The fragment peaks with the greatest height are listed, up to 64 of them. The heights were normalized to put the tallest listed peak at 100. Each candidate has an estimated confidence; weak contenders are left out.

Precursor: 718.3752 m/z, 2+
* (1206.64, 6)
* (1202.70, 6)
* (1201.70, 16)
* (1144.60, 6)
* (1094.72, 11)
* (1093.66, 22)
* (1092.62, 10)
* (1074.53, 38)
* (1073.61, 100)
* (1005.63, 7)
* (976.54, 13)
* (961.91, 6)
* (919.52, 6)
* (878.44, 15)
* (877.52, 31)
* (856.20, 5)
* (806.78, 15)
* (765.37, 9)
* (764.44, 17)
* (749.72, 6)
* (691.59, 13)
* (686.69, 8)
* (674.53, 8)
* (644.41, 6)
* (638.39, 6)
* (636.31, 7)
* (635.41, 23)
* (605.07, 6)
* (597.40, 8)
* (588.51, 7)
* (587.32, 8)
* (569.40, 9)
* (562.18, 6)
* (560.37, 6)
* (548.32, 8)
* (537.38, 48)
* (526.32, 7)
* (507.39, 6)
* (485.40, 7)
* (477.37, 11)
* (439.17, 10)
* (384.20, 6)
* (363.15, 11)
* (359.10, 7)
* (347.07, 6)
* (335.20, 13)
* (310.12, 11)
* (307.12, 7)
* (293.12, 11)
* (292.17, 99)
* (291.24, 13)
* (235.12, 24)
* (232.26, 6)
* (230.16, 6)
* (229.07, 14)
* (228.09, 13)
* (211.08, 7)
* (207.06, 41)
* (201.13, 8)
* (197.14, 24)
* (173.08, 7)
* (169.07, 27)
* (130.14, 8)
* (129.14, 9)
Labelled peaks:
mz,ion
291.24,y3
477.37,y5
548.32,y6
635.41,y7
764.44,y8
877.52,y9
976.54,y10
1073.61,y11
537.38,y11²⁺
1144.60,y12
1201.70,y13
235.12,b2
292.17,b3
363.15,b4
129.14,y1-H2O
207.06,a2
335.20,a4
644.41,a7
636.31,y7 M+1
765.37,y8 M+1
878.44,y9 M+1
1074.53,y11 M+1
1202.70,y13 M+1
Call: SFGAPVLESASVSGK
Certainty: near certain
Modifications: none; Formula: C63H102N16O22; Calculated mass: 1434.7355 Da; Matched intensity: 60%; Bonds covered: 10 of 14; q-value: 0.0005; Source protein: Large ribosomal subunit protein bL21 (rplU, B8I176); Position in protein: 48-62; Species: Ruminiclostridium cellulolyticum

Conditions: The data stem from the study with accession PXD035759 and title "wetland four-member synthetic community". Recorded for this sample: organism: Ruminiclostridium cellulolyticum + Desulfovibrio vulgaris + Methanospirillum hungatei + Methanosaeta concilii; strain: H10 + Hildenborough + JF-1 + GP6; material: cells (quad-culture cell pellet); medium: modified VM medium with 10 g/L cellulose. The protease here was trypsin. For these measurements the instrument was LTQ Orbitrap Elite and fragmentation was done by HCD. Fragment masses are of low resolution, good to about 0.5 m/z.